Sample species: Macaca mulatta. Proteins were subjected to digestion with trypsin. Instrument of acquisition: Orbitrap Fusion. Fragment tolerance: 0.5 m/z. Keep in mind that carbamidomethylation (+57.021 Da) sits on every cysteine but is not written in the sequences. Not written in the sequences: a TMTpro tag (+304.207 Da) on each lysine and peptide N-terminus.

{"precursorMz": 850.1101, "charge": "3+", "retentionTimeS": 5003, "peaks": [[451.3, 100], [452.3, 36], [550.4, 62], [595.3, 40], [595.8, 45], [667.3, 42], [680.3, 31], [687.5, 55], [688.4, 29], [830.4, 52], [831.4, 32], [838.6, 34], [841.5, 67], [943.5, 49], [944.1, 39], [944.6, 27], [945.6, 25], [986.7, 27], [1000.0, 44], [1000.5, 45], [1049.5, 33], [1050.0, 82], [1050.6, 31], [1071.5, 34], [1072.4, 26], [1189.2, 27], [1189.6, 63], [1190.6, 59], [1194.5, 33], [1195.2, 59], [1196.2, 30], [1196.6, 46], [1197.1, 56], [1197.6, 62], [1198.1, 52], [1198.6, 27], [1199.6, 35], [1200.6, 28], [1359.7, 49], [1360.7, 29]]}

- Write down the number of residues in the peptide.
  Number of residues: 15.

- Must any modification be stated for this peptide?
  No, none.

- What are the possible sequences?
  FSQYLQQCPFEEHVK [confident, 99%]

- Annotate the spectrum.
  451.3 -> y1 | 550.4 -> y2 | 687.5 -> y3 | 945.6 -> y5 | 1189.6 -> y7 | 595.8 -> y7^2 | 667.3 -> b3 | 830.4 -> b4 | 943.5 -> b5 | 1071.5 -> b6 | 1199.6 -> b7 | 1359.7 -> b8 | 680.3 -> b8^2 | 1000.0 -> b13^2 | 1049.5 -> b14^2 or y14^2 | 688.4 -> y3 isotope | 831.4 -> b4 isotope | 1072.4 -> b6 isotope | 1190.6 -> y7 isotope | 1200.6 -> b7 isotope | 1360.7 -> b8 isotope

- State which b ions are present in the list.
  b3, b4, b5, b6, b7, b8 and b13.